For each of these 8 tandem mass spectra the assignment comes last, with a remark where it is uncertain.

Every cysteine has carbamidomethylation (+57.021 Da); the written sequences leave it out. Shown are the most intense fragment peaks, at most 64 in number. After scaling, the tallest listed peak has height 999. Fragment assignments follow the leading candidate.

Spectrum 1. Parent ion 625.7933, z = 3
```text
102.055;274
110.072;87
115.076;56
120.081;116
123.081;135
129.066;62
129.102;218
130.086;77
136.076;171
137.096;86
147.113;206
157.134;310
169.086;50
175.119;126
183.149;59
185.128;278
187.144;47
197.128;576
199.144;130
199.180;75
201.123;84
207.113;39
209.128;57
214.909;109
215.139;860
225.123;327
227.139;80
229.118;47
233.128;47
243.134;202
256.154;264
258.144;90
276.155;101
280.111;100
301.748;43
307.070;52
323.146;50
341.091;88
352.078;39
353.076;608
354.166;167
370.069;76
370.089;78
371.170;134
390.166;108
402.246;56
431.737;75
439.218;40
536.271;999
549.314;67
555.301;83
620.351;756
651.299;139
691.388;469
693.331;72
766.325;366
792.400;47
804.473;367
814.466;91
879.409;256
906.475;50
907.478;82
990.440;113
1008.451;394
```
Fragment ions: -
Best match: unidentified

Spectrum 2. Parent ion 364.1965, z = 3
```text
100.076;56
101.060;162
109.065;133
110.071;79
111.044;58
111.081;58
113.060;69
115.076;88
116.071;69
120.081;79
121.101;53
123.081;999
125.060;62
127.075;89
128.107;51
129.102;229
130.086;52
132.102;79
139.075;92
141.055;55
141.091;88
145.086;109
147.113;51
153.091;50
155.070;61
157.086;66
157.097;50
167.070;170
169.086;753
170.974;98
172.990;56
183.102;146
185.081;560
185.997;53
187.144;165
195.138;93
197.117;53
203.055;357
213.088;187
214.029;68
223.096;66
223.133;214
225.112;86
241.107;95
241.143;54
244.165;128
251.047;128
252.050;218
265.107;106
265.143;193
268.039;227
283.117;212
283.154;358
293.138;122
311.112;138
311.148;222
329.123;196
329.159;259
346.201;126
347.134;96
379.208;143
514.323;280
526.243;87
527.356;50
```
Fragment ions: -
Best match: no reliable match

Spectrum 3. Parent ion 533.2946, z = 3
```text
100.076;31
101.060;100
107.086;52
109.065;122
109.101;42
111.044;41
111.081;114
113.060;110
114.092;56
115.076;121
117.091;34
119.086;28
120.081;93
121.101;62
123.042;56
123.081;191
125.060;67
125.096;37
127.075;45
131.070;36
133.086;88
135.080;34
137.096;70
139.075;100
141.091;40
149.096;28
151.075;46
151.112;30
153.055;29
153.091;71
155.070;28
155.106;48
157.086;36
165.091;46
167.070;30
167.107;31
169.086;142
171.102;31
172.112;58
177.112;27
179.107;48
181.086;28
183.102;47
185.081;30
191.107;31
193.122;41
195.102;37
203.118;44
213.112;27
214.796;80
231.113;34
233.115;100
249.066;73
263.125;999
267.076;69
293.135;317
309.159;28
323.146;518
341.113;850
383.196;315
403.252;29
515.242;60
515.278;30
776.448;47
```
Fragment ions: -
Best match: no reliable match

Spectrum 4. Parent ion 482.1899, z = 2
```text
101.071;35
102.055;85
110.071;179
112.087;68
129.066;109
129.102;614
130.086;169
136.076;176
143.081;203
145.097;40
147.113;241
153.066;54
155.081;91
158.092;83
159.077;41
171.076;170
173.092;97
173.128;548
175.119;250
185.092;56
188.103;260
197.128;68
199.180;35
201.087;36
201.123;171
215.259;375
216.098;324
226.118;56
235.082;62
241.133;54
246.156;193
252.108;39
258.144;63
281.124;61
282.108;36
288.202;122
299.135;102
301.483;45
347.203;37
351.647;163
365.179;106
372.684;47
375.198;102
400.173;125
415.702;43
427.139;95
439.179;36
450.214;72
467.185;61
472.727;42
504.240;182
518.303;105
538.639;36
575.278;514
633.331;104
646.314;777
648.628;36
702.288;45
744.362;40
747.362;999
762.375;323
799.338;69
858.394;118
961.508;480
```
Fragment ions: -
Best match: no reliable match

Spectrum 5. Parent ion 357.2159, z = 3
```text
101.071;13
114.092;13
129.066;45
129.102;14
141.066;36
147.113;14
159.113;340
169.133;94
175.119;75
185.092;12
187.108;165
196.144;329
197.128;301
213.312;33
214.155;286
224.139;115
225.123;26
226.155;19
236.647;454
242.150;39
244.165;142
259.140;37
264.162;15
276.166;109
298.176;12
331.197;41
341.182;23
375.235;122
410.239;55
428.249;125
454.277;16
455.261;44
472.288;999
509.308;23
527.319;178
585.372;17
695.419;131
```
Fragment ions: -
Best match: none found

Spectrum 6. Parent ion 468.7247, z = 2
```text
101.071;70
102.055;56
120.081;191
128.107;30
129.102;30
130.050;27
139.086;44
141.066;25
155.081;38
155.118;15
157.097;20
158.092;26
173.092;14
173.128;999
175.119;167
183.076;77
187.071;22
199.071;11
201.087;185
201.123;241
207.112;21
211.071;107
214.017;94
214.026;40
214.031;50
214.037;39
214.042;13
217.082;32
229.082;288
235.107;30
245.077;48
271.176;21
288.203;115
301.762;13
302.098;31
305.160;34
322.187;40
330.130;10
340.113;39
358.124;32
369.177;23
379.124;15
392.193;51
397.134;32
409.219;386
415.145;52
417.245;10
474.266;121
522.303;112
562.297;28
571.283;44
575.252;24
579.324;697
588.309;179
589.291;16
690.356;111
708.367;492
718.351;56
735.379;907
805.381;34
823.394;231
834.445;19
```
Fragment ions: -
Best match: unknown

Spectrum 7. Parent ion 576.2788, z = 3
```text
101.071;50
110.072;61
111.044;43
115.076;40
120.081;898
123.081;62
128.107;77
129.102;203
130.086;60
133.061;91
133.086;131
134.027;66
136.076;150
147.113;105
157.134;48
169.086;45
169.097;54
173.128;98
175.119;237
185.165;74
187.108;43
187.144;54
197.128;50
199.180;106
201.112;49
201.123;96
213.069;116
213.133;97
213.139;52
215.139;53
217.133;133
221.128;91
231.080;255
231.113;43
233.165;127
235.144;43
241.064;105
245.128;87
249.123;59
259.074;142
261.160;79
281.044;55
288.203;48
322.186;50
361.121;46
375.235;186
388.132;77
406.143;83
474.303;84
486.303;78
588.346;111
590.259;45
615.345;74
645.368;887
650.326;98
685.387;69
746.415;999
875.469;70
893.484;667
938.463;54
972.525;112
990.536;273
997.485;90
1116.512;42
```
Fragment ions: -
Best match: unidentified

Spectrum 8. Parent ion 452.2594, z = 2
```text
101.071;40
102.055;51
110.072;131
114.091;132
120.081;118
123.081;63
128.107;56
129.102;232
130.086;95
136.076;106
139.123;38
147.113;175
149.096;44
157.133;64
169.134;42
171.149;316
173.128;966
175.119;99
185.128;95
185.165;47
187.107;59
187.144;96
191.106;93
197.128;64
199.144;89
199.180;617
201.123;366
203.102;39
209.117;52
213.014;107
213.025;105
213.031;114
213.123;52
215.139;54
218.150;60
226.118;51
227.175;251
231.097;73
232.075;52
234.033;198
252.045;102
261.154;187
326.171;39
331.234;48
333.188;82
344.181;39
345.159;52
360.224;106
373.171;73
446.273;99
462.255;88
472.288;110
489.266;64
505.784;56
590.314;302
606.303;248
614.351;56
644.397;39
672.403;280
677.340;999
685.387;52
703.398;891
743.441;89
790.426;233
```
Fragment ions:
y1	175.12
a2	199.18
b2	227.18
y3	333.19
int(LAC)	345.16
y4	446.27
y5	606.30
y6	677.34
y7	790.43
Best match: LLACIASR (probable)
Explained intensity: 27%

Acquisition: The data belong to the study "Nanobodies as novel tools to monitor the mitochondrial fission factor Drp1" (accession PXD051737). Species of origin: Homo sapiens. For digestion, trypsin was used. Acquisition was done on Q Exactive HF. Peaks come from MaxQuant's processed lists, in which most multiply charged fragments are given as 1+.